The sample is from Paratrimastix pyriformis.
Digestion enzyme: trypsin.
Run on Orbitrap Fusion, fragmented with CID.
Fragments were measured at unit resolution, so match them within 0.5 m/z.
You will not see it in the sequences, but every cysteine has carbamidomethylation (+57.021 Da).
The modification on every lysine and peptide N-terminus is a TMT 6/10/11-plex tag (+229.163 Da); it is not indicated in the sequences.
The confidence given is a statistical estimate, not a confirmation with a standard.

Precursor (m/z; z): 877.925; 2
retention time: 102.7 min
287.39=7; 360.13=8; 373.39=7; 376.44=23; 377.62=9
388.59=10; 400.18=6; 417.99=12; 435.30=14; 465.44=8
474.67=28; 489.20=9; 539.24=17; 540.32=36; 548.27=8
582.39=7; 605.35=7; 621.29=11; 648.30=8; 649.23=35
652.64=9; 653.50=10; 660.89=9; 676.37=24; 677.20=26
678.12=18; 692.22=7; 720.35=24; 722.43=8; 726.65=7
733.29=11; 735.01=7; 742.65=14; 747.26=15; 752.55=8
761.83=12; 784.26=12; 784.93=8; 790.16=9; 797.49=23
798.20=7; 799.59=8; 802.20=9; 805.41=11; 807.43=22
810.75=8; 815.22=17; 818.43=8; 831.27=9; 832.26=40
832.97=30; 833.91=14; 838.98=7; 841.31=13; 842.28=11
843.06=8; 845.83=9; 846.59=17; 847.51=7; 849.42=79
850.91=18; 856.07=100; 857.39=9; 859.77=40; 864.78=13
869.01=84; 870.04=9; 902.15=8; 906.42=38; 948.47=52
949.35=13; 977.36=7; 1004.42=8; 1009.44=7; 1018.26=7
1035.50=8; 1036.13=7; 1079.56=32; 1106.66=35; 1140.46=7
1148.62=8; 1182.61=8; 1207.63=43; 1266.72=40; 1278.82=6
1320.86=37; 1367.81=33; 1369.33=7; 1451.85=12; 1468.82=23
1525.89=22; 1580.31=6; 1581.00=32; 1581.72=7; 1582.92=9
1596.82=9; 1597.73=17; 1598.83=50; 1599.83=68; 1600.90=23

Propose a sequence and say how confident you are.
GTTCAEVMQIMER [0.99]

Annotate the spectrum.
287.39 -> b1, 360.13 -> a2, 435.30 -> y3, 489.20 -> b3, 548.27 -> y4, 621.29 -> a4, 649.23 -> b4, 676.37 -> y5, 720.35 -> b5, 735.01 -> y12(2+), 807.43 -> y6, 849.42 -> b6, 869.01 -> precursor-H2O(2+), 906.42 -> y7, 948.47 -> b7, 949.35 -> b7+i, 1035.50 -> y8, 1079.56 -> b8, 1106.66 -> y9, 1207.63 -> b9, 1266.72 -> y10, 1320.86 -> b10, 1367.81 -> y11, 1451.85 -> b11, 1468.82 -> y12, 1581.00 -> b12

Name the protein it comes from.
CBS domain-containing protein (PAPYR_13474, A0ABQ8U091), residues 123 to 135.

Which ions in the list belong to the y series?
y3, y4, y5, y6, y7, y8, y9, y10, y11 and y12.

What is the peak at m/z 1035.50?
You are looking at y8 at m/z 1035.50, which corresponds to the last 8 residues (EVMQIMER), charge 1+.